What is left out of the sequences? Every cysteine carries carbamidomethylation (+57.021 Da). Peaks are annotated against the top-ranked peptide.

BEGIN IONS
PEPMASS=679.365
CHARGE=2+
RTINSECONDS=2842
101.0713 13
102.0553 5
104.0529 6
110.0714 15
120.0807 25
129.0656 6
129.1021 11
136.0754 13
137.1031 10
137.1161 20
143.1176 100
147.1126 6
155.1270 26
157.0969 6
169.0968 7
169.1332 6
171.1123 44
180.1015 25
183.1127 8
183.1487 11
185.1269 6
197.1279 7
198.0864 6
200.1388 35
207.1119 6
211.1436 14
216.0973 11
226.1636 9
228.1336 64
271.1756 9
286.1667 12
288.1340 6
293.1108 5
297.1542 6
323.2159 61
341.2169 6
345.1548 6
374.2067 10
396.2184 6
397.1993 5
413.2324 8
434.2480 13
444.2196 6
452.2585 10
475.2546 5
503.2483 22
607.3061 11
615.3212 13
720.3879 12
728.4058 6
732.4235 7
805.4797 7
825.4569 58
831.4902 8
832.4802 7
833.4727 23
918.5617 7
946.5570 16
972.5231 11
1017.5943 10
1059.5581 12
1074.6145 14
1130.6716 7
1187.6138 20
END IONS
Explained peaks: y1 = 155.1270 | y2 = 226.1636 | y3 = 323.2159 | y4 = 452.2585 | y5 = 615.3212 | y6 = 728.4058 | y7 = 825.4569 | y7^2 = 413.2324 | y8 = 972.5231 | y9 = 1059.5581 | y11 = 1187.6138 | b2 = 171.1123 | b3 = 228.1336 | y1-H2O = 137.1161 | y4-H2O = 434.2480 | a2 = 143.1176 | a3 = 200.1388 | int(GA-CO) = 101.0713 | int(GA) = 129.0656 | int(VG-CO) = 129.1021 | int(VG) = 157.0969 | int(PA) = 169.0968 | int(PL-CO) = 183.1487 | int(GAS-H2O) = 198.0864 | int(PL) = 211.1436 | int(GAS) = 216.0973 | int(YE) = 293.1108 | int(PLY) = 374.2067 | int(PLYE) = 503.2483 | Imm-E = 102.0553 | Imm-F = 120.0807 | Imm-Y = 136.0754
Plausible peptides:
1) AVGASFPLYEPAK[Label:13C(6)15N(2)] (99%)
Molecular formula: C58[13C]6H96N12[15N]2O18; Calculated mass: 1356.7169 Da; Matched intensity: 70%; Protein: Proliferation marker protein Ki-67 (MKI67, P46013); Position in protein: 332-344

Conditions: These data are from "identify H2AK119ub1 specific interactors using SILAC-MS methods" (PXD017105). Sample organism: Homo sapiens. Sample conditions: strain: HEK293T; material: nuclear extract pull-down; extract: mononucleosome pull-down, in-gel digest; bait: H2AK119ub1 mononucleosome and unmodified H2A mononucleosome mixed. Enzyme: trypsin. Instrument used: Q Exactive. Fragmentation used: HCD.